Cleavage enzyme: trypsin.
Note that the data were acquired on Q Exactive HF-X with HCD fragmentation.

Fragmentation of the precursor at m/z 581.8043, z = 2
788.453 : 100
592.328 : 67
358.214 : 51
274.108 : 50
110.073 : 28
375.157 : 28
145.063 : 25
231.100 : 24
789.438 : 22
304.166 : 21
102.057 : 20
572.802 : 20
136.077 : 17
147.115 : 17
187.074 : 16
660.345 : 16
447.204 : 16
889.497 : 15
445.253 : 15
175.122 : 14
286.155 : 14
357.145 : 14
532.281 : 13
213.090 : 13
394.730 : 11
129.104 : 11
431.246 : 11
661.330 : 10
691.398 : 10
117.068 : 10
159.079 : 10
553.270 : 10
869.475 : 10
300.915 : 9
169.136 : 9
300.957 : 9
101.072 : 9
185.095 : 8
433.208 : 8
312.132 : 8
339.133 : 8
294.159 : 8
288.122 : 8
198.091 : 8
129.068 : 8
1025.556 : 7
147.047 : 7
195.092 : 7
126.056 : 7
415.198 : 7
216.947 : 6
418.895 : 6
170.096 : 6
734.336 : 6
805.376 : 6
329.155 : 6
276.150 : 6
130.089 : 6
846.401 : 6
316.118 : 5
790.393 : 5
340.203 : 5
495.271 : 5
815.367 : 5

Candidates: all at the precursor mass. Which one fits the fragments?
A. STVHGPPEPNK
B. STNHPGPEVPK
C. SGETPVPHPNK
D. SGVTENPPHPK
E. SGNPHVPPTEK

Best fit: C

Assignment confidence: 99%
Fragment annotation: 102.057: immonium E, 110.073: immonium H, 117.068: a2+, 129.104: y1-H2O+, 130.089: y1-NH3+, 145.063: b2+, 147.115: y1+, 159.079: GE-CO internal, 187.074: GE internal, 213.090: ET-H2O internal, 231.100: ET internal, 274.108: b3+, 288.122: GET internal, 340.203: y3-H2O+, 357.145: b4-H2O+, 358.214: y3+, 375.157: b4+, 394.730: y7++, 431.246: PVPH internal, 445.253: y8++, 495.271: y4+, 553.270: b6-H2O+, 572.802: prec-H2O++, 592.328: y5+, 691.398: y6+, 788.453: y7+, 889.497: y8+